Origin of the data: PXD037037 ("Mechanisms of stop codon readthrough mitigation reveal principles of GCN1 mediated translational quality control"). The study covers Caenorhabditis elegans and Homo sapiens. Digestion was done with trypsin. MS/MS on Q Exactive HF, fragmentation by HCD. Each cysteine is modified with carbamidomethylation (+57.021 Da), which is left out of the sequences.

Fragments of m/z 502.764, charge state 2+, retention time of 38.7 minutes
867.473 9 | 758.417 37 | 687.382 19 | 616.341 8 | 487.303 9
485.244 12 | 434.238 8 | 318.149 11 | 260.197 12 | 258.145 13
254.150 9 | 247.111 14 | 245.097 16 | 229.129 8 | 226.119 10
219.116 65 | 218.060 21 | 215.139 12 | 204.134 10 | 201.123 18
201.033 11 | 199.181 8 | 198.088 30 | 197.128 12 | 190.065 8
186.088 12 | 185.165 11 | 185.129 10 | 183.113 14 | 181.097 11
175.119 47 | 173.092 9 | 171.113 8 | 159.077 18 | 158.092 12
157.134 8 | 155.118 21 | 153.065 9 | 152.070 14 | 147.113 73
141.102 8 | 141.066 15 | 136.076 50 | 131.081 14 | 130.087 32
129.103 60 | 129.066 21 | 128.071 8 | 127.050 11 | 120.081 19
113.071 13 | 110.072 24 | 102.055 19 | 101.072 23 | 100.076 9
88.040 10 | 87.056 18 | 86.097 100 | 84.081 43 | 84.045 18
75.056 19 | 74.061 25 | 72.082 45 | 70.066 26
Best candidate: M[Oxidation]VAAELQAR, probability 99%
Matched intensity: 35% | Source protein: Rootletin-like coiled-coil domain-containing protein (lfi-1, A0A5E4LWV7) | Taxon: Caenorhabditis elegans | Order taken from the database: M1-V2, L6-A8
Assignments: 175.119 y1 | 487.303 y4 | 616.341 y5 | 687.382 y6 | 758.417 y7 | 247.111 b2 | 318.149 b3 | 158.092 y1-NH3 | 229.129 y2-NH3 | 183.113 b2-CH4SO | 254.150 b3-CH4SO | 219.116 a2 | 72.082 imm. V | 84.045 imm. E-H2O | 86.097 imm. L/I | 101.072 imm. Q | 102.055 imm. E